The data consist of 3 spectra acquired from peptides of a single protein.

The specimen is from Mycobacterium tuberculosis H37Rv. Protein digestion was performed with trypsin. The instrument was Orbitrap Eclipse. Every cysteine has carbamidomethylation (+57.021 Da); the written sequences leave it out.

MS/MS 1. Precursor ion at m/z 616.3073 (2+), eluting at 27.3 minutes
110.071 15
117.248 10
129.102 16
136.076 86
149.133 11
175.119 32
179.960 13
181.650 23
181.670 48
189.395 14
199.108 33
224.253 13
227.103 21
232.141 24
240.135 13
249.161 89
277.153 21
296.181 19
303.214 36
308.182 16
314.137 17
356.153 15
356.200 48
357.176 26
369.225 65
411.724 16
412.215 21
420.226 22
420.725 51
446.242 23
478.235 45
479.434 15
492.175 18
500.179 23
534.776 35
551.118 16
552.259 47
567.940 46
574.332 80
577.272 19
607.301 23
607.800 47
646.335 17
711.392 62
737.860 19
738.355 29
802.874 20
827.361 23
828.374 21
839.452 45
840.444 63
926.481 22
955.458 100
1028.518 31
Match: YLDEHGVDRK
Certainty: very strong, 99%
Not ruled out: -
Matched peaks:
y2 303.214
y5 574.332
y6 711.392
y6++ 356.200
y7 840.444
y7++ 420.725
y8 955.458
y8++ 478.235
y9++ 534.776
b2 277.153
y1-H2O 129.102
a2 249.161
precursor-H2O++ 607.301
precursor-NH3++ 607.800
immonium H 110.071
immonium Y 136.076

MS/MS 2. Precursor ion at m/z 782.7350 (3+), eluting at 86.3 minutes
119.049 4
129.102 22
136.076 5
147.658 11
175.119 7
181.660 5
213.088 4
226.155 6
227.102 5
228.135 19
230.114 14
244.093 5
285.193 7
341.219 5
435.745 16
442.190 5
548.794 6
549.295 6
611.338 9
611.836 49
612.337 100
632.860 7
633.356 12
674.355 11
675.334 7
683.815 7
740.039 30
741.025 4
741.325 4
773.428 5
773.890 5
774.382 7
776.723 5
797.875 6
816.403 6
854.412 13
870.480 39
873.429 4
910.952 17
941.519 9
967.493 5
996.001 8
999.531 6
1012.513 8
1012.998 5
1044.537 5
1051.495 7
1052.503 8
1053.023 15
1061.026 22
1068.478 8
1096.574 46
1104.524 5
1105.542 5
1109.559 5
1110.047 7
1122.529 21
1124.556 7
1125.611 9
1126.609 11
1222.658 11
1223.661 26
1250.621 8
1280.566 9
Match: KPPYFEGMTAKPEPVGNISGAR
Certainty: very strong, 99%
Not ruled out: -
Matched peaks:
y1 175.119
y7 674.355
y8 773.428
y9 870.480
y9++ 435.745
y10 999.531
y11 1096.574
y11++ 548.794
y19++ 1012.513
y19+++ 675.334
y20++ 1061.026
y21++ 1109.559
y21+++ 740.039
b2 226.155
b9 1051.495
b10 1122.529
b11 1250.621
y20-NH3++ 1052.503
b10-H2O 1104.524
precursor-H2O+++ 776.723
immonium Y 136.076
y11++ M+1 549.295

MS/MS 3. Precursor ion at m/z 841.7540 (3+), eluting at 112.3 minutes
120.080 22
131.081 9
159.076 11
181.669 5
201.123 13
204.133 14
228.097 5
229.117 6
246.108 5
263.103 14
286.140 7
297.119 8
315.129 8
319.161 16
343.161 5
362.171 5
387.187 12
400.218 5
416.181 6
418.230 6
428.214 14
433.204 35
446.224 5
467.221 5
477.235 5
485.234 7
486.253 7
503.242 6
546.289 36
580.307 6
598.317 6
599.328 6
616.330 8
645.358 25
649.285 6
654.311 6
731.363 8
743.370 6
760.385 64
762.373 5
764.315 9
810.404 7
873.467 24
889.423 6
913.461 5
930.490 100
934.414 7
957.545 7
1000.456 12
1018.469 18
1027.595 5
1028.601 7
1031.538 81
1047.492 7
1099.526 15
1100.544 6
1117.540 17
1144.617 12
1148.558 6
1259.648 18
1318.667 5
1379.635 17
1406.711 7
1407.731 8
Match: SASSLGLDGTEVFDITGIDVLNDGK
Certainty: very strong, 99%
Not ruled out: -
Matched peaks:
y2 204.133
y3 319.161
y4 433.204
y5 546.289
y6 645.358
y7 760.385
y8 873.467
y9 930.490
y10 1031.538
y11 1144.617
y12 1259.648
y13 1406.711
b2 159.076
b3 246.108
b5 446.224
b6 503.242
b7 616.330
b8 731.363
b10 889.423
b11 1018.469
b12 1117.540
b14 1379.635
y4-NH3 416.181
y9-NH3 913.461
b3-H2O 228.097
b4-H2O 315.129
b5-H2O 428.214
b6-H2O 485.234
b7-H2O 598.317
b11-H2O 1000.456
b12-H2O 1099.526
a2 131.081
a5 418.230
internal SL 201.123
internal LD 229.117
internal FD 263.103
internal GLD 286.140
internal LND 343.161
internal VFD 362.171
internal LDGT 387.187
internal TEVF 477.235
immonium F 120.080

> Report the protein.
Aconitate hydratase A (acn, O53166).

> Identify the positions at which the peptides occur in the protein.
KPPYFEGMTAKPEPVGNISGAR (687-708), YLDEHGVDRK (737-746), SASSLGLDGTEVFDITGIDVLNDGK (868-892).

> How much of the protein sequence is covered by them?
They cover 57 of 943 residues (6%).